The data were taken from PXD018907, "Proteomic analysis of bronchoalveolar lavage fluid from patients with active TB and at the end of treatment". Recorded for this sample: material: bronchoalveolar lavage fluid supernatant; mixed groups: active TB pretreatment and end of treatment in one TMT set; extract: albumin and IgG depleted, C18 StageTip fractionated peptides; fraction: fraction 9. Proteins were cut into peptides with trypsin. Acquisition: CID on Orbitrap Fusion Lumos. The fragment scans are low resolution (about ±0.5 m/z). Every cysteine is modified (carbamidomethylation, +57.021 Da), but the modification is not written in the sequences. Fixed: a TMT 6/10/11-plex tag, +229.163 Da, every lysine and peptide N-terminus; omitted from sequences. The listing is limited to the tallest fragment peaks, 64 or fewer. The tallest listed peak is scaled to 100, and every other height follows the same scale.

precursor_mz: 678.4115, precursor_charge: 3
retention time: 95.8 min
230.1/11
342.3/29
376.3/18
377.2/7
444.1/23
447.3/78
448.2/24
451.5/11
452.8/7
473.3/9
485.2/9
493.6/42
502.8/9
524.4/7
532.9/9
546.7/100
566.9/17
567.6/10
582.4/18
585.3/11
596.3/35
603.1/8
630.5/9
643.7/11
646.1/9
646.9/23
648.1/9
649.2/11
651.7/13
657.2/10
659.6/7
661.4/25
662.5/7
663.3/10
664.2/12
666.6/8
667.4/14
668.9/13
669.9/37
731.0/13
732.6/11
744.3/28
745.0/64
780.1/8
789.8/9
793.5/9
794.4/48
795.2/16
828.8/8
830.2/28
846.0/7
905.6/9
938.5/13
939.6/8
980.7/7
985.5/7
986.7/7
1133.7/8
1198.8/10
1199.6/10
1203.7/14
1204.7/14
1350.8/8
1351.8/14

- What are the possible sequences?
  1) IIYIATVEAFHVAK: confident, 99%

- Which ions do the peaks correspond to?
  376.3 -> y1; 447.3 -> y2; 342.3 -> y4^2+; 451.5 -> y6^2+; 651.7 -> y10^2+; 789.8 -> y12^2+; 846.0 -> y13^2+; 732.6 -> b4; 452.8 -> b6^2+; 502.8 -> b7^2+; 566.9 -> b8^2+; 1203.7 -> b9; 1350.8 -> b10; 794.4 -> b12^2+; 985.5 -> b7-H2O; 493.6 -> b7-H2O^2+; 448.2 -> y2 iso1

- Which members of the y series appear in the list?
  y1, y2, y4, y6, y10, y12 and y13.

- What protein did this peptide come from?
  Mitochondria-eating protein (SPATA18, Q8TC71), residues 334 to 347.

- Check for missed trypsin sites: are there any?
  There are none.

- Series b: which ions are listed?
  b4, b6, b7, b8, b9, b10 and b12.